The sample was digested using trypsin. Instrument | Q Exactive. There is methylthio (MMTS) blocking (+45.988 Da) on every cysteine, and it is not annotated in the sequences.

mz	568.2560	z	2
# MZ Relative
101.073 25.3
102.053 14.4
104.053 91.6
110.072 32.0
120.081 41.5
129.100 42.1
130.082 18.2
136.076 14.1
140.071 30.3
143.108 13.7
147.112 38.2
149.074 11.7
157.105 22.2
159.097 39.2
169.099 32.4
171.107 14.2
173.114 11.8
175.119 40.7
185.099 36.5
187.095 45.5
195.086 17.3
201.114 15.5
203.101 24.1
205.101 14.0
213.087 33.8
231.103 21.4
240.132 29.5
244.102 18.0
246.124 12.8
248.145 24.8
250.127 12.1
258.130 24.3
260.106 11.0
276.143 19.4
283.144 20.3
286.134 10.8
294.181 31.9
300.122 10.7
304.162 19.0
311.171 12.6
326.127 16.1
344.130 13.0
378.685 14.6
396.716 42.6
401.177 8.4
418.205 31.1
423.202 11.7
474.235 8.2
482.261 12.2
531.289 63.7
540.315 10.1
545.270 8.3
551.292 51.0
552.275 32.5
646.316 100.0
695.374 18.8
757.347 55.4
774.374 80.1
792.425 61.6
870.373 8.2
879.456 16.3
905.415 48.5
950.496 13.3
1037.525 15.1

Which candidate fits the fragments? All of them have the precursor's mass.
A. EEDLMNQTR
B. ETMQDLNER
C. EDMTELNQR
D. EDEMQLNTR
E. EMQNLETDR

Answer B: ETMQDLNER. The matched b and y ions number 1 for A, 7 for B, 1 for C, 1 for D and 1 for E.

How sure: firm
Labelled peaks:
104.053: immonium M
175.119: y1
203.101: a2
213.087: b2-H2O
304.162: y2
344.130: b3-H2O
378.685: y6-H2O++
401.177: y3-NH3
418.205: y3
531.289: y4
646.316: y5
757.347: y6-NH3
774.374: y6
905.415: y7